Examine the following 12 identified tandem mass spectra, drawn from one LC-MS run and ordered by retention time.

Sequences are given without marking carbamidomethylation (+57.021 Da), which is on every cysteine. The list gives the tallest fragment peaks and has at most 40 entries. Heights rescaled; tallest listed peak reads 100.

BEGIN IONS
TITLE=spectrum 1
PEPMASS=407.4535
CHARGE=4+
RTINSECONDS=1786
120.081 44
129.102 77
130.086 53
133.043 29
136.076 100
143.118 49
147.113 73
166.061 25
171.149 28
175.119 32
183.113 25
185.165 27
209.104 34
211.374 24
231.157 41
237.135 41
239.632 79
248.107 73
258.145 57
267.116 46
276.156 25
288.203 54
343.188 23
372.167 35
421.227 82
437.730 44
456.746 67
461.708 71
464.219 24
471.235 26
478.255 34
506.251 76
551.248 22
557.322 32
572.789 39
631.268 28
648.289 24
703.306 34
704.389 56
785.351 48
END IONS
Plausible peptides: {"RWYVVHAYSGMEK as its M+1 isotope": "firm, 99%"}
PTMs: none
Calculated mass: 1624.7820 Da
Share of listed intensity explained: 59%
Bond coverage: 9 of 12
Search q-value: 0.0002
Ions assigned: 136.076 = imm(Y), 421.227 = b6^2+, 129.102 = y1-H2O, 506.251 = b3, 147.113 = y1, 461.708 = y8^2+, 456.746 = b7^2+, 258.145 = y2-H2O, 704.389 = b5, 130.086 = y1-NH3, 785.351 = y7, 237.135 = VH internal, 572.789 = b9-H2O^2+, 372.167 = HAY internal, 478.255 = a3, 209.104 = HA internal, 471.235 = VHAY internal, 276.156 = y2, 464.219 = y4, 343.188 = b2, 551.248 = y5

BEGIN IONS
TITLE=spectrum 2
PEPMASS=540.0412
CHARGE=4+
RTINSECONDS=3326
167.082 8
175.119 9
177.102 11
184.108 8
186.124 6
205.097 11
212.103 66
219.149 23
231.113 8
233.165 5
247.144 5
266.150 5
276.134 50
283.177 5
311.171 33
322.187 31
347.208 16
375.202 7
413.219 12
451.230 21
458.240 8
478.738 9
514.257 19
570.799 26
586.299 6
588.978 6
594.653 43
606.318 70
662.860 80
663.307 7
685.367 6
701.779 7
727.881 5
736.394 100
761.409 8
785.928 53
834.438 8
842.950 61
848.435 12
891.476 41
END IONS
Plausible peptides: {"AGFVPNVFLALAHRPDEFR as its M+1 isotope": "firm, 99%"}
PTMs: none
Calculated mass: 2155.1327 Da
Share of listed intensity explained: 91%
Bond coverage: 14 of 18
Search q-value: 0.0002
Ions assigned: 736.394 = y12^2+, 662.860 = y11^2+, 606.318 = y10^2+, 212.103 = PN internal, 842.950 = y14^2+, 785.928 = y13^2+, 276.134 = b3, 594.653 = y15^3+, 891.476 = y15^2+, 311.171 = VPN internal, 322.187 = y2, 570.799 = y9^2+, 219.149 = FV-CO internal, 451.230 = y3, 514.257 = y8^2+, 347.208 = a4, 177.102 = GF-CO internal, 205.097 = GF internal, 175.119 = y1, 478.738 = y7^2+, 458.240 = FVPN internal, 834.438 = y14-NH3^2+, 184.108 = PN-CO internal, 663.307 = y5, 375.202 = b4, 586.299 = b6, 685.367 = b7, 727.881 = y12-NH3^2+, 247.144 = FV internal

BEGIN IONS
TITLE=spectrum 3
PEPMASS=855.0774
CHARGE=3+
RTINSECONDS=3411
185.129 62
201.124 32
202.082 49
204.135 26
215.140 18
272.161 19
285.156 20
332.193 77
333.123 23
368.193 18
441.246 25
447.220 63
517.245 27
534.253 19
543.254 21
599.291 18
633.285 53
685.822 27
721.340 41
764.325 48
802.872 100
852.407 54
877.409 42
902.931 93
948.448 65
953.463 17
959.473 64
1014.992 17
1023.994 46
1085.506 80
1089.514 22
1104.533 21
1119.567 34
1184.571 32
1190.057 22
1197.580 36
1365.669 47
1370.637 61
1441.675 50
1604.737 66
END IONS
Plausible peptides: {"ALSNMELTVYAGEVHALMGEN[Deamidated]GAGK": "firm, 99%"}
PTMs: deamidation on N21
Calculated mass: 2562.2094 Da
Share of listed intensity explained: 84%
Bond coverage: 18 of 24
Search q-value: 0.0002
Ions assigned: 802.872 = y16^2+, 902.931 = y18^2+, 1085.506 = y11, 332.193 = y4, 1604.737 = y16, 948.448 = y10, 447.220 = y5, 185.129 = b2, 1370.637 = y14, 852.407 = y17^2+, 633.285 = y7, 1441.675 = y15, 202.082 = SN internal, 764.325 = y8, 1023.994 = y20^2+, 877.409 = y9, 721.340 = y15^2+, 201.124 = LS internal, 1184.571 = y12, 685.822 = y14^2+, 517.245 = b5, 204.135 = y2, 333.123 = SNM internal, 1089.514 = y21^2+, 1190.057 = y23^2+, 1104.533 = b10-H2O, 543.254 = y11^2+, 272.161 = b3, 534.253 = y11-H2O^2+, 215.140 = LT internal, 368.193 = b4-H2O, 1014.992 = y20-H2O^2+

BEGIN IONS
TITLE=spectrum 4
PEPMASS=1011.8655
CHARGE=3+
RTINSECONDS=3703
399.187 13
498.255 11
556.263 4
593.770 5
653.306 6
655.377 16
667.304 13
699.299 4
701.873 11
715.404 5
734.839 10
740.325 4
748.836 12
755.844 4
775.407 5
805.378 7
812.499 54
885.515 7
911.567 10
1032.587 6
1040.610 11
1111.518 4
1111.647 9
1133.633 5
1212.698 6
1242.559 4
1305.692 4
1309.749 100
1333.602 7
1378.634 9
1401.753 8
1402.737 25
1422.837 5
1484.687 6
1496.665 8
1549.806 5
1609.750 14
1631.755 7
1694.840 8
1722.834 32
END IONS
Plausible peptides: {"VGSEDGERIENFYLIPTAEVPLTNIVR as its M+2 isotope": "good, 90%"}
PTMs: none
Calculated mass: 3030.5662 Da
Share of listed intensity explained: 71%
Bond coverage: 10 of 26
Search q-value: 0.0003
Ions assigned: 1309.749 = y12, 812.499 = y7, 1722.834 = b15, 655.377 = y12^2+, 1609.750 = b14, 399.187 = PTAE internal, 667.304 = b12^2+, 748.836 = b13^2+, 498.255 = PTAEV internal, 1040.610 = y9, 911.567 = y8, 1111.647 = y10, 1694.840 = a15, 1496.665 = b13, 1333.602 = b12, 805.378 = b14^2+, 1212.698 = y11, 1422.837 = y13, 593.770 = b11^2+, 740.325 = b13-NH3^2+

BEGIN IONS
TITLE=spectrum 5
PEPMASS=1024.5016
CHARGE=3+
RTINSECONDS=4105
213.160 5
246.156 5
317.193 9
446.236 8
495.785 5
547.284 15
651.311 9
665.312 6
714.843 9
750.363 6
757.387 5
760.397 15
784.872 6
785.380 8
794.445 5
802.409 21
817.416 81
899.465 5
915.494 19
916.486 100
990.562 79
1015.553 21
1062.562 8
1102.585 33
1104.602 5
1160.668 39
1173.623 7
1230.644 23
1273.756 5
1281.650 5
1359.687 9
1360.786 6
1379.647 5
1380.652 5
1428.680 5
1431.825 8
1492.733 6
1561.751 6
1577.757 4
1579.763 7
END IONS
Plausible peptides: {"AQLGFEGVIFSDDLSMEGASVVGNVTEAAR as its M+2 isotope": "firm, 99%"}
PTMs: none
Calculated mass: 3068.4761 Da
Share of listed intensity explained: 68%
Bond coverage: 18 of 29
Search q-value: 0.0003
Ions assigned: 916.486 = y9, 817.416 = y8, 1102.585 = y11, 1230.644 = y13, 1015.553 = y10, 802.409 = b8, 915.494 = b9, 760.397 = y7, 547.284 = y5, 1359.687 = y14, 317.193 = y3, 785.380 = b8-NH3, 1062.562 = b10, 446.236 = y4, 1173.623 = y12, 1579.763 = b15, 1561.751 = b15-H2O, 1492.733 = b14, 1380.652 = b13 iso1, 1379.647 = b13, 213.160 = VI internal, 246.156 = y2, 899.465 = y9-NH3, 1577.757 = y16

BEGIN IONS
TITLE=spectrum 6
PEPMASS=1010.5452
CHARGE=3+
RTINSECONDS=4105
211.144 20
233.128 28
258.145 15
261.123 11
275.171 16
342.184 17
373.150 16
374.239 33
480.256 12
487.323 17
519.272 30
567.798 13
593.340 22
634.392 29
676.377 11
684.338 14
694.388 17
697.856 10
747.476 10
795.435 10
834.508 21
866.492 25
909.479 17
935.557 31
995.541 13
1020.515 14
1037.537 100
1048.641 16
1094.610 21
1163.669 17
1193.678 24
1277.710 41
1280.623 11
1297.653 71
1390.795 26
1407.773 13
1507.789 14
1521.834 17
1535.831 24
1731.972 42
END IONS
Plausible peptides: {"HTIQLTTNQPYPLMLNDLTSIFIVQK as its M+1 isotope": "firm, 99%"}
PTMs: none
Calculated mass: 3027.6103 Da
Share of listed intensity explained: 88%
Bond coverage: 21 of 25
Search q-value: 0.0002
Ions assigned: 1037.537 = b9, 1297.653 = b11, 1731.972 = y15, 1277.710 = y11, 374.239 = y3, 935.557 = y8, 519.272 = b9^2+, 634.392 = y5, 233.128 = PY-CO internal, 1390.795 = y12, 866.492 = y15^2+, 593.340 = b5, 834.508 = y7, 211.144 = PL internal, 1163.669 = y10, 909.479 = b8, 1521.834 = y13, 487.323 = y4, 342.184 = PLM internal, 694.388 = b6, 1048.641 = y9, 275.171 = y2, 258.145 = y2-NH3, 1020.515 = b9-NH3, 1507.789 = b13, 684.338 = PLMLND internal, 567.798 = b10^2+, 480.256 = b4, 261.123 = PY internal, 1280.623 = b11-NH3, 676.377 = b6-H2O, 795.435 = b7, 747.476 = y6, 697.856 = b12^2+

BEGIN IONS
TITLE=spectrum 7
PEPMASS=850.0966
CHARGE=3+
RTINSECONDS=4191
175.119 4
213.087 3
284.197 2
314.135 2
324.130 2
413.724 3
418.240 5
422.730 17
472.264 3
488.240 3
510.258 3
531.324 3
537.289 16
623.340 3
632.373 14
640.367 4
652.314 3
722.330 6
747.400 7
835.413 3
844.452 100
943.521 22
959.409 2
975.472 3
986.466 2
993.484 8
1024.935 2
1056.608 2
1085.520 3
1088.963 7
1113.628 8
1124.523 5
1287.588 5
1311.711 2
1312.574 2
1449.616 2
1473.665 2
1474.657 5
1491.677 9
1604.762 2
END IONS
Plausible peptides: {"GLLENLGCEVSDFGIVPDTLAATR as its M+1 isotope": "firm, 99%"}
PTMs: only the fixed ones
Calculated mass: 2546.2687 Da
Share of listed intensity explained: 78%
Bond coverage: 14 of 23
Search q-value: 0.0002
Ions assigned: 844.452 = y8, 943.521 = y9, 422.730 = y8^2+, 632.373 = y6, 1491.677 = b14, 1113.628 = y11, 747.400 = y7, 1287.588 = b12, 418.240 = y4, 1474.657 = b14-NH3, 640.367 = b6, 175.119 = y1, 472.264 = y9^2+, 213.087 = PD internal, 413.724 = y8-H2O^2+, 623.340 = b6-NH3, 1085.520 = b10, 510.258 = b5-NH3, 531.324 = y5, 314.135 = PDT internal, 986.466 = b9, 1056.608 = y10, 284.197 = b3, 1604.762 = b15, 1473.665 = b14-H2O

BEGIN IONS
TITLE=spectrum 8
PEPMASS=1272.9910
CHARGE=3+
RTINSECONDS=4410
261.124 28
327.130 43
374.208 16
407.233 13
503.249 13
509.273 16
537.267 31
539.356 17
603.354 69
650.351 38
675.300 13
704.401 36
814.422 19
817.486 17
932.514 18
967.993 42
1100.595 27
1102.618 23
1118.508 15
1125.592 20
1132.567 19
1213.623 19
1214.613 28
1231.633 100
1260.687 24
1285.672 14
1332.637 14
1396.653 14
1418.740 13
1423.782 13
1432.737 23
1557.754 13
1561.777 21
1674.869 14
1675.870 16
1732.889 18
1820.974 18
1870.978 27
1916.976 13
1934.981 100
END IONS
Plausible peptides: {"ITVNQDFSLNVPDNPIIPYIEGDGTGLDITPVM[Oxidation]IK as its M+2 isotope": "good, 90%"}
PTMs: oxidation on M33
Calculated mass: 3813.9387 Da
Share of listed intensity explained: 81%
Bond coverage: 14 of 34
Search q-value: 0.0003
Ions assigned: 1934.981 = y18, 1231.633 = b11, 603.354 = y5, 327.130 = PDN internal, 967.993 = y18^2+, 650.351 = PDNPII internal, 704.401 = y6, 537.267 = PDNPI internal, 261.124 = PY internal, 1214.613 = b11-NH3, 1870.978 = y18-CH4SO, 1260.687 = y12, 1432.737 = y14, 1102.618 = y10, 1561.777 = y15, 1213.623 = b11-H2O, 1132.567 = b10, 932.514 = y8, 539.356 = y5-CH4SO, 817.486 = y7, 1675.870 = y16 iso1, 374.208 = IPY internal, 1674.869 = y16, 675.300 = PYIEGD internal, 1916.976 = y18-H2O, 503.249 = PYIE internal, 1557.754 = b14, 407.233 = y3

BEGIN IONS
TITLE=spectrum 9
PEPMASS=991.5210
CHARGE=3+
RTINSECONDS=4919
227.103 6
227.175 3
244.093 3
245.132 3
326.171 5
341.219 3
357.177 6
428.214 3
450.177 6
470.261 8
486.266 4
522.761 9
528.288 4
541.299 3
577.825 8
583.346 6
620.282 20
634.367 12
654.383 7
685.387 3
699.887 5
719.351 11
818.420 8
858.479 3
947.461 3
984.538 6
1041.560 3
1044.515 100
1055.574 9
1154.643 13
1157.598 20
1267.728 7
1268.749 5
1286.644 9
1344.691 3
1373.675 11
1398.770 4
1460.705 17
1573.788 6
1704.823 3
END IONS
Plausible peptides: {"LINELASSGVAVLMISSELPEVVGLCDR as its M+1 isotope": "firm, 99%"}
PTMs: only the fixed ones
Calculated mass: 2970.5406 Da
Share of listed intensity explained: 86%
Bond coverage: 20 of 27
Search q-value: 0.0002
Ions assigned: 1044.515 = y9, 1157.598 = y10, 620.282 = y5, 1460.705 = y13, 1154.643 = b12, 719.351 = y6, 1373.675 = y12, 1286.644 = y11, 522.761 = y9^2+, 1055.574 = b11, 818.420 = y7, 470.261 = b4, 1267.728 = b13, 654.383 = b6, 450.177 = y3, 583.346 = b5, 1573.788 = y14, 227.103 = PE internal, 357.177 = INE internal, 984.538 = b10, 326.171 = PEV internal, 1398.770 = b14, 341.219 = b3, 947.461 = y8, 428.214 = NELA internal, 244.093 = NE internal, 245.132 = LM internal, 227.175 = b2, 1704.823 = y15

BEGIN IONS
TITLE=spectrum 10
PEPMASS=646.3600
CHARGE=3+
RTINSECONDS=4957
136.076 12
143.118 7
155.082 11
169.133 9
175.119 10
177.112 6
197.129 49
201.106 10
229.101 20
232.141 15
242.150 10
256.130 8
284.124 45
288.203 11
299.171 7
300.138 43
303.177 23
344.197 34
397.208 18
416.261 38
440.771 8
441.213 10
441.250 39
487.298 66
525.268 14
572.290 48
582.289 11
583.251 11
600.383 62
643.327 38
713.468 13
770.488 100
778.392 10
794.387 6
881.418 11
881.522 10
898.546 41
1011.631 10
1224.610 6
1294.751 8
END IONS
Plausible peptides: {"[Delta:H(2)C(2)]-LGFPMAPGELQGLLALAGR": "good, 90%"}
PTMs: an acetaldehyde adduct on the N-terminus
Calculated mass: 1936.0604 Da
Share of listed intensity explained: 90%
Bond coverage: 15 of 18
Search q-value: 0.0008
Ions assigned: 770.488 = y8, 487.298 = y5, 600.383 = y6, 197.129 = b2, 572.290 = b5, 284.124 = PGE internal, 300.138 = PMA internal, 898.546 = y9, 441.250 = b4, 643.327 = b6, 416.261 = y4, 344.197 = b3, 303.177 = y3, 229.101 = PM internal, 397.208 = PGEL internal, 232.141 = y2, 525.268 = PGELQ internal, 713.468 = y7, 583.251 = PMAPGE internal, 155.082 = PG internal, 582.289 = PGELQG internal, 201.106 = PM-CO internal, 175.119 = y1, 242.150 = LQ internal, 881.522 = y9-NH3, 1011.631 = y10, 169.133 = a2, 1294.751 = y13, 299.171 = LQG internal, 1224.610 = b12

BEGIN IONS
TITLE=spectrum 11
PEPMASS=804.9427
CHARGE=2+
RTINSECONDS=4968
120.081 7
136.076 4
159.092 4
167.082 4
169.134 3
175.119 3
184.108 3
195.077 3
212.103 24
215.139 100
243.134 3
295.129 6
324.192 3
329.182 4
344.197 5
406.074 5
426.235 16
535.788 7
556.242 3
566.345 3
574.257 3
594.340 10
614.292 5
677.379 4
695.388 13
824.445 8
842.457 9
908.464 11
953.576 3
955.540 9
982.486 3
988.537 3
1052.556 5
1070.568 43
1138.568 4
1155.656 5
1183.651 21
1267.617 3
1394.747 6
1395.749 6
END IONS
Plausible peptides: {"[Delta:H(2)C(2)]-FGLLHTFIDIPNPV": "good, 85%"}
PTMs: an acetaldehyde adduct on the N-terminus
Calculated mass: 1607.8712 Da
Share of listed intensity explained: 80%
Bond coverage: 9 of 13
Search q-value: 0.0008
Ions assigned: 215.139 = y2, 1070.568 = b9, 212.103 = PN internal, 1183.651 = b10, 426.235 = y4, 695.388 = b6, 594.340 = b5, 955.540 = b8, 842.457 = b7, 824.445 = b7-H2O, 120.081 = imm(F), 535.788 = b9^2+, 1395.749 = b12 iso1, 1394.747 = b12, 344.197 = b3, 1052.556 = b9-H2O, 1155.656 = a10, 329.182 = y3, 677.379 = b6-H2O, 566.345 = a5, 184.108 = PN-CO internal

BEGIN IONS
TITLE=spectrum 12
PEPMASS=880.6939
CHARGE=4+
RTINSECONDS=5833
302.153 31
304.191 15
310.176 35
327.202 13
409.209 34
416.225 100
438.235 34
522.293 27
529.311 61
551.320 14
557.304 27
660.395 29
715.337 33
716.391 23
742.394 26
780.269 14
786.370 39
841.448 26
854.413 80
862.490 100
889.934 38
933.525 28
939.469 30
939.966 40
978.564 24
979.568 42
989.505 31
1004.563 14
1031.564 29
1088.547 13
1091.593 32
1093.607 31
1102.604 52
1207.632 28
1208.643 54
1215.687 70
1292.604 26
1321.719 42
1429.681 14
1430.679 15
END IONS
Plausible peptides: {"AVMLAANAIMAGDAEIVVAGGQENMSAAPHVLPGSR as its M+1 isotope": "good, 90%"}
PTMs: none
Calculated mass: 3517.7480 Da
Share of listed intensity explained: 44%
Bond coverage: 12 of 35
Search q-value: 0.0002
Ions assigned: 416.225 = y4, 862.490 = y8, 854.413 = y17^2+, 529.311 = y5, 939.966 = y19^2+ iso1, 889.934 = y18^2+, 1091.593 = y11, 302.153 = b3, 939.469 = y19^2+, 933.525 = y9, 742.394 = b8, 1430.679 = b15 iso1, 1004.563 = y10, 1429.681 = b15, 327.202 = VVAG internal

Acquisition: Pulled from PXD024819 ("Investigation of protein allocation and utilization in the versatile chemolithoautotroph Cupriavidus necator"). The material is from Cupriavidus necator H16. Conditions of this sample: strain: H16 (DSM 428); genome: GCA_000009285.2; material: whole cells; setting: chemostat steady state; medium: minimal medium, ammonium limitation (fructose carbon source); dilution rate: 0.20 per hour. Digestion of the proteins employed trypsin. MS2 spectra: HCD, acquired on Q Exactive HF.